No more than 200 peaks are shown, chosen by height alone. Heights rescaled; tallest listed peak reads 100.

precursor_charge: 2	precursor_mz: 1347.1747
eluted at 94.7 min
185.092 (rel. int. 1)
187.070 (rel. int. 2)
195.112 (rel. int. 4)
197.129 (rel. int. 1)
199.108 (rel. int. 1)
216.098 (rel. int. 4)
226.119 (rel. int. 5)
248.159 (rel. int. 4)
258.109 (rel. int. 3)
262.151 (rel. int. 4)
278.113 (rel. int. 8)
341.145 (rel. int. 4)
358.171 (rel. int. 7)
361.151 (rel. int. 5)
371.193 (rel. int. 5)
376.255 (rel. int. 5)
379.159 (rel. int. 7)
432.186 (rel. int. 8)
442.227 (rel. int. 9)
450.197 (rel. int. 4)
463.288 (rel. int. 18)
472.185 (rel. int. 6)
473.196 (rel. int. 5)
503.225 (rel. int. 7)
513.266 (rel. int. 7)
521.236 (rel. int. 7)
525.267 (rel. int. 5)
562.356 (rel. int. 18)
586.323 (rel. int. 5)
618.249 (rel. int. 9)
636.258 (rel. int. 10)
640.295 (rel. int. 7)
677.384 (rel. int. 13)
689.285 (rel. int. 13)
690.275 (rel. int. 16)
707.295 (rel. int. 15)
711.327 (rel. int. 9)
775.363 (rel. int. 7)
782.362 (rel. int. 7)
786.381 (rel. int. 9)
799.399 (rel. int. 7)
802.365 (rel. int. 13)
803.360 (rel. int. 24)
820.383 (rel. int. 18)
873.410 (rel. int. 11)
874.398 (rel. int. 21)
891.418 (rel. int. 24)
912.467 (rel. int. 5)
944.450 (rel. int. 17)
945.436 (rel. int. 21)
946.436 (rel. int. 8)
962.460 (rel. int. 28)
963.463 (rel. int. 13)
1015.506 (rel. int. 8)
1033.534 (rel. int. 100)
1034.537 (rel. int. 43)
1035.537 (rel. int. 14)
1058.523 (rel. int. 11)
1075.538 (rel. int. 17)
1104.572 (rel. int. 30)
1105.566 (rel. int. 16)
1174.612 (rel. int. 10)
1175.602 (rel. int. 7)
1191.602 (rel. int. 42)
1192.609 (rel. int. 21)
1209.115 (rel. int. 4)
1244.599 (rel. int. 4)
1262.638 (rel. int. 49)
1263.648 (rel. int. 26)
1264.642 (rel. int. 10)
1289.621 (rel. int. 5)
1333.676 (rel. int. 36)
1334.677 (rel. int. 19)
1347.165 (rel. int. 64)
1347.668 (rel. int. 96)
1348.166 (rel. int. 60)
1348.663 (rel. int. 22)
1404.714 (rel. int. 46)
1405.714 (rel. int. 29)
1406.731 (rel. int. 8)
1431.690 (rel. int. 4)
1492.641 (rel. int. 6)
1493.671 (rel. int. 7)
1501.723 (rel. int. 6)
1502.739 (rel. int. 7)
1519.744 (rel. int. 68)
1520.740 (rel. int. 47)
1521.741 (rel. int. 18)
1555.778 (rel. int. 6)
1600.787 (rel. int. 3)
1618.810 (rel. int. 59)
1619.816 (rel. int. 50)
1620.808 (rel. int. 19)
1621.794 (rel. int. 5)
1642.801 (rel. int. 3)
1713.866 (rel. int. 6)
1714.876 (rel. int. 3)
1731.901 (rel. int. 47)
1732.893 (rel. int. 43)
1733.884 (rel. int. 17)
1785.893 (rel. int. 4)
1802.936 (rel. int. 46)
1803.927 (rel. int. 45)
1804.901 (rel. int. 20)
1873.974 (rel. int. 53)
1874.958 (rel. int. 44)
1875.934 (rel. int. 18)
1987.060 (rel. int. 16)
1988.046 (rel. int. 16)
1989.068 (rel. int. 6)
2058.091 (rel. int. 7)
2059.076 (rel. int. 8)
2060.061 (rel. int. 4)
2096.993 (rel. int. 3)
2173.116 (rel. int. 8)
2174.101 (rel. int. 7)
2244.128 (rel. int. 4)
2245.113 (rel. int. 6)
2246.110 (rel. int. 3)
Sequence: YNTAADALAALVDAAASAPQMDVSKTK (confident, 99%)
Chemical formula: C115H189N31O41S
Calculated monoisotopic mass: 2692.3378 Da
Precursor mass error: -1.1 ppm
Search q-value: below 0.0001
Precursor neutral mass: 2692.335 Da
Stretches of unproven order: Y1-N2, P19-M21, T26-K27
Assignments:
internal AD: 187.07
internal NT: 216.10
internal PQ: 226.12
y2: 248.16
internal AAD: 258.11
b2: 278.11
internal NTAA: 358.17
b3-H2O: 361.15
internal ADAL: 371.19
y3: 376.26
b3: 379.16
b4-H2O: 432.19
b4: 450.20
y4: 463.29
internal PQMD: 472.19
b5-H2O: 503.23
b5: 521.24
y5: 562.36
b6-H2O: 618.25
b6: 636.26
y6: 677.38
b7-H2O: 689.29
b7-NH3: 690.28
b7: 707.30
b8-H2O: 802.37
b8-NH3: 803.36
b8: 820.38
b9-H2O: 873.41
b9-NH3: 874.40
b9: 891.42
b10-H2O: 944.45
b10-NH3: 945.44
b10-NH3 M+1: 946.44
b10: 962.46
b10 M+1: 963.46
y9: 1033.53
y9 M+1: 1034.54
y9 M+2: 1035.54
b11-NH3: 1058.52
b11: 1075.54
y10: 1104.57
y10 M+1: 1105.57
b12: 1174.61
y11: 1191.60
y11 M+1: 1192.61
y12: 1262.64
y12 M+1: 1263.65
y12 M+2: 1264.64
b13: 1289.62
y13: 1333.68
y13 M+1: 1334.68
y14: 1404.71
y14 M+1: 1405.71
y15-H2O: 1501.72
b16: 1502.74
y15: 1519.74
y15 M+1: 1520.74
y15 M+2: 1521.74
y16-H2O: 1600.79
y16: 1618.81
y16 M+1: 1619.82
y16 M+2: 1620.81
b18-H2O: 1642.80
y17-H2O: 1713.87
y17-H2O M+1: 1714.88
y17: 1731.90
y17 M+1: 1732.89
y17 M+2: 1733.88
y18-NH3: 1785.89
y18: 1802.94
y18 M+1: 1803.93
y19: 1873.97
y20: 1987.06
y21: 2058.09
y22: 2173.12
y22 M+1: 2174.10
y23: 2244.13
y23 M+1: 2245.11
y23 M+2: 2246.11

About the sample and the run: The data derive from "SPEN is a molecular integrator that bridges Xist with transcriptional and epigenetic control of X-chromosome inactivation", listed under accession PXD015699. Sample source (organism): Mus musculus. Sample conditions: material: nuclear extract; extract: GFP-trap immunoprecipitate. Enzymatic digestion was performed using trypsin. The peptide ions were fragmented by HCD; the mass spectrometer was Q Exactive HF-X.